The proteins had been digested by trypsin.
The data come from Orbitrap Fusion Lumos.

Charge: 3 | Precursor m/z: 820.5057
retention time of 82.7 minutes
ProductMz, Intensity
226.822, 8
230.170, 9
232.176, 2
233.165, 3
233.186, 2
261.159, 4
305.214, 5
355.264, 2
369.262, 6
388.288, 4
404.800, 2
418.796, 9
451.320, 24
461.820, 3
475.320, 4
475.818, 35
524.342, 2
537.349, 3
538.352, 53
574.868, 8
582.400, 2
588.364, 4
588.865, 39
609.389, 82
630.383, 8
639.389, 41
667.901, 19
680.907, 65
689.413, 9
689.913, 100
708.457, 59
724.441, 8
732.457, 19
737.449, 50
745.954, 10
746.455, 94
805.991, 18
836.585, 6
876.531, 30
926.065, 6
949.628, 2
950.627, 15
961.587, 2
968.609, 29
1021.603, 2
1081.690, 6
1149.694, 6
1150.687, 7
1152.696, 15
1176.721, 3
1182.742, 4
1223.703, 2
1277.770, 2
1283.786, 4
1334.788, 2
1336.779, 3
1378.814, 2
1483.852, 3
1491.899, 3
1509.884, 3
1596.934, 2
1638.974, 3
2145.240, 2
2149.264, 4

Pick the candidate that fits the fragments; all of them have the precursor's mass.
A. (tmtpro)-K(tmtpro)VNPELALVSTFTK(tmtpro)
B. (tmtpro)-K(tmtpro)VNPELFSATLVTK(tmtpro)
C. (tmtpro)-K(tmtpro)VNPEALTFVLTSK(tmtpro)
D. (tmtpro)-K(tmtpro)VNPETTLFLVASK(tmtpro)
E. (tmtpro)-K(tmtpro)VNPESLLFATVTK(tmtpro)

The answer is D.

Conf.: 99%
Annotated peaks: 451.320 = y1 | 538.352 = y2 | 609.389 = y3 | 708.457 = y4 | 968.609 = y6 | 1081.690 = y7 | 1182.742 = y8 | 1283.786 = y9 | 1509.884 = y11 | 369.262 = b1++ | 836.585 = b2 | 418.796 = b2++ | 950.627 = b3 | 475.818 = b3++ | 524.342 = b4++ | 1176.721 = b5 | 588.865 = b5++ | 1277.770 = b6 | 639.389 = b6++ | 1378.814 = b7 | 689.913 = b7++ | 1491.899 = b8 | 746.455 = b8++ | 1638.974 = b9 | 876.531 = b10++ | 926.065 = b11++ | 961.587 = b12++ | 630.383 = b6-H2O++ | 680.907 = b7-H2O++ | 737.449 = b8-H2O++ | 233.165 = LF-CO internal | 261.159 = LF internal | 305.214 = cleaved tag